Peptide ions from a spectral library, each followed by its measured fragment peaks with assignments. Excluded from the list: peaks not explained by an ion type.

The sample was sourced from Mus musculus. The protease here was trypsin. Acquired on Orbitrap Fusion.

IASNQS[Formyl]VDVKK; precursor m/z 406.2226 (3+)
{129.102, 1000} [y1-H2O] {130.086, 291} [y1-NH3] {131.081, 160} [AS-CO internal] {147.112, 490} [y1] {157.133, 735} [a2] {159.076, 171} [AS internal] {185.128, 437} [b2] {187.107, 86} [S[Formyl]V-CO internal] {187.642, 92} [y3(2+)] {202.082, 338} [SN internal]
{215.103, 74} [S[Formyl]V internal] {228.170, 168} [VK internal] {243.109, 163} [NQ internal] {257.196, 100} [y2-H2O] {272.162, 81} [b3] {275.208, 657} [y2] {330.140, 105} [SNQ internal] {374.276, 440} [y3] {386.204, 84} [b4] {458.186, 116} [QS[Formyl]VD internal]
{464.739, 98} [y8-NH3(2+)] {471.295, 74} [y4-H2O] {473.254, 118} [y8(2+)] {489.303, 557} [y4] {508.257, 174} [y9-NH3(2+)] {516.772, 298} [y9(2+)] {543.781, 78} [y10-NH3(2+)] {552.287, 201} [y10(2+)] {588.373, 299} [y5] {685.387, 203} [y6-H2O]
{703.398, 666} [y6] {813.451, 94} [y7-H2O] {814.434, 449} [y7-NH3] {831.457, 388} [y7] {928.474, 110} [y8-NH3] {945.499, 211} [y8]
Reliability: 90%